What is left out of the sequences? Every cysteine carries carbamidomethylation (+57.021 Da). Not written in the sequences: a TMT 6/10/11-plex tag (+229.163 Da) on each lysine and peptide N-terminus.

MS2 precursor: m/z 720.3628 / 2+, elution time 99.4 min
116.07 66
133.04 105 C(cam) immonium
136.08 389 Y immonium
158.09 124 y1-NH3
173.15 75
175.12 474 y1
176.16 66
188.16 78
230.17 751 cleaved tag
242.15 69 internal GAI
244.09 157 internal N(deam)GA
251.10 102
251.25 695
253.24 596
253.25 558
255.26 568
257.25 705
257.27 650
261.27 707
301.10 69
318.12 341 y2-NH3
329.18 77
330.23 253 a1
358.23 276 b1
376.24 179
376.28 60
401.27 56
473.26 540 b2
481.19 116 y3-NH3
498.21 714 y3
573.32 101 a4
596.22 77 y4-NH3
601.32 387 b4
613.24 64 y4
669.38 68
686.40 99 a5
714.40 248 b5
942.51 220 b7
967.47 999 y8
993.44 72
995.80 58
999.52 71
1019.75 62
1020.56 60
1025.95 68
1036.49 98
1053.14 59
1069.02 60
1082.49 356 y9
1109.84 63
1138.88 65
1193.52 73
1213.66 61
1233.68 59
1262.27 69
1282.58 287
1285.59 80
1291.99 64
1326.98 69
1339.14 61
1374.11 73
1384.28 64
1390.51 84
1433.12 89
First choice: QN(deam)GAILDYCR, probability 0.99
PTMs: deamidation on N2
Molecular formula: C58[13C]4H99N16[15N]O20S
Monoisotopic mass: 1438.7078 Da
Error: +2.3 ppm
Bond coverage: 7 of 9
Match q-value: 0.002
Protein match: ER membrane protein complex subunit 6 (MGAL_10B041066, A0A8B6BG78)
Residues: 30-39
Taxon: Mytilus galloprovincialis

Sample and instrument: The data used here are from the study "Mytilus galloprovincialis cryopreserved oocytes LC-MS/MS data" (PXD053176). The sample was sourced from Mytilus galloprovincialis. Conditions of this sample: material: oocytes; multiplexed conditions: seawater control, DMSO 1.5 M, ethylene glycol 1.5 M, each cryoprotectant with flash freezing or monitored slow freezing; fraction: 2. The protein sample was treated with trypsin for digestion. Instrument used: LTQ Orbitrap Elite.